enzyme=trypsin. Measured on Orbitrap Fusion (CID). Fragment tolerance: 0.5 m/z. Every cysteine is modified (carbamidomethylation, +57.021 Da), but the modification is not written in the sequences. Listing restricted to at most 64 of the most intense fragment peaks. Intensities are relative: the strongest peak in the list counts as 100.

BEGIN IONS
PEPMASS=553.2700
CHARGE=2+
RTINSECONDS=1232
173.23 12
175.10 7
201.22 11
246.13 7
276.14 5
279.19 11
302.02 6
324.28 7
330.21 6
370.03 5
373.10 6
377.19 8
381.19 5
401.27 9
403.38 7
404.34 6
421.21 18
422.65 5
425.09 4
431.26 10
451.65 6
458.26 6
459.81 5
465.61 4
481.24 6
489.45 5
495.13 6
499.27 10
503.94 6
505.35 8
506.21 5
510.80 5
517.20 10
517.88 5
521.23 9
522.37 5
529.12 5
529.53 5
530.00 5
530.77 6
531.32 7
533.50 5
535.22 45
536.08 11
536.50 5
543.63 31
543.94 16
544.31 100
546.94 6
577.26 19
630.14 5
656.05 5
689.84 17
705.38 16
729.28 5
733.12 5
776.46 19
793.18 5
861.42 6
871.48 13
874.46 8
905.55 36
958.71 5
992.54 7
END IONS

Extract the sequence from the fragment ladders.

Converting the precursor at m/z 553.2700 (2+) to neutral mass gives 1104.525 Da.

y ladder, read from the C-terminal end, beginning with water plus a proton (19.018):
y2 276.14: +257.12 = a gap that may be A + W, or C(+57.02) + P, or E + K/Q, or R + T (this step gives no order)
y3 377.19: +101.05 = T
y5 577.26: +200.07 = a gap that may be A + E, or L/I + S, or T + V (this step gives no order)
y6 705.38: +128.12 = K/Q
y7 776.46: +71.08 = A
y8 905.55: +129.09 = E
y9 992.54: +86.99 = S
Delta (MH+ - last y): 112.99 = L/I

Starting from a proton (1.007), the b series reads from the N-terminus:
b2 201.22: +200.21 = a gap that may be A + E, or L/I + S, or T + V (this step gives no order)
b3 330.21: +128.99 = E
b4 401.27: +71.06 = A

The steps fix LSEA(K/Q)[gap 200.07]T[gap 257.12], where a mass stands for residues that they leave open. I and L are not distinguished.

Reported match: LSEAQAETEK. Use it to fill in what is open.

AE accounts for the 200.07 gap (calc. 200.080).
EK accounts for the 257.12 gap (calc. 257.138).
Peptide mass: 1104.530 Da (calculated).

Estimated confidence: very strong, 99%
Annotation: 544.31 parent-H2O++, 905.55 y8+, 776.46 y7+, 577.26 y5+, 705.38 y6+, 173.23 a2+, 201.22 b2+, 401.27 b4+, 377.19 y3+, 992.54 y9+, 330.21 b3+, 276.14 y2+